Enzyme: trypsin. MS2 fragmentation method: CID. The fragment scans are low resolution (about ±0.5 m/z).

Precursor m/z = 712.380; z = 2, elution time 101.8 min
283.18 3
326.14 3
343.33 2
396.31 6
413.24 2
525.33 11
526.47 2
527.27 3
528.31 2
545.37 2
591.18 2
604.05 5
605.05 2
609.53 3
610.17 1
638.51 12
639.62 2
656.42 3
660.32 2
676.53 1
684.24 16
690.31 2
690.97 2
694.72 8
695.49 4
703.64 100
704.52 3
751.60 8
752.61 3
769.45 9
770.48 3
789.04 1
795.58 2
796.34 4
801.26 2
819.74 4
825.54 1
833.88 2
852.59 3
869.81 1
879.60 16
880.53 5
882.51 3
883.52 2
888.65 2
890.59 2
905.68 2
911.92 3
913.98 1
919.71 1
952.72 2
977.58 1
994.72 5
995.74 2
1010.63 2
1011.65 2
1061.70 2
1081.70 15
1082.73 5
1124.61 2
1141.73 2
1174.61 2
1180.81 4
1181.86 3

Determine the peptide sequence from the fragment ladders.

The precursor at m/z 712.380, charge 2+, has a neutral mass of 1422.745 Da.

y series read C-terminus first; origin at water plus a proton (19.018):
y? 283.18: +264.16 = possibly T + Y
y? 396.31: +113.13 = L/I
y? 525.33: +129.02 = E
y? 638.51: +113.18 = L/I
y? 751.60: +113.09 = L/I
y? 879.60: +128.00 = K/Q
y? 994.72: +115.12 = D
y? 1081.70: +86.98 = S
y? 1180.81: +99.11 = V
Subtract the last y ion from the whole peptide (MH+): 242.94 = possibly D + K/Q, or E + N, or G + W, or R + S

That gives [242.94 Da]VSD(K/Q)LLEL[264.16 Da]; these steps do not settle the rest. Each L may be isoleucine.

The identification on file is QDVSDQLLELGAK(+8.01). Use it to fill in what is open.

- QD: calculated 243.086, observed 242.94
- GAK(+8.01): calculated 264.168, observed 264.16
Peptide mass: 1422.745 Da (calculated).

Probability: 99%
Ion assignments: 283.18 = y3+ | 326.14 = b3-NH3+ | 343.33 = b3+ | 396.31 = y4+ | 525.33 = y5+ | 526.47 = y5+ isotope | 527.27 = b5-H2O+ | 591.18 = y11++ | 638.51 = y6+ | 639.62 = y6+ isotope | 656.42 = b6-NH3+ | 703.64 = precursor-H2O++ | 751.60 = y7+ | 752.61 = y7+ isotope | 769.45 = b7-NH3+ | 770.48 = b7-NH3+ isotope | 879.60 = y8+ | 880.53 = y8+ isotope | 882.51 = b8-NH3+ | 883.52 = b8-NH3+ isotope | 994.72 = y9+ | 995.74 = y9+ isotope | 1011.65 = b9-NH3+ | 1081.70 = y10+ | 1082.73 = y10+ isotope | 1180.81 = y11+ | 1181.86 = y11+ isotope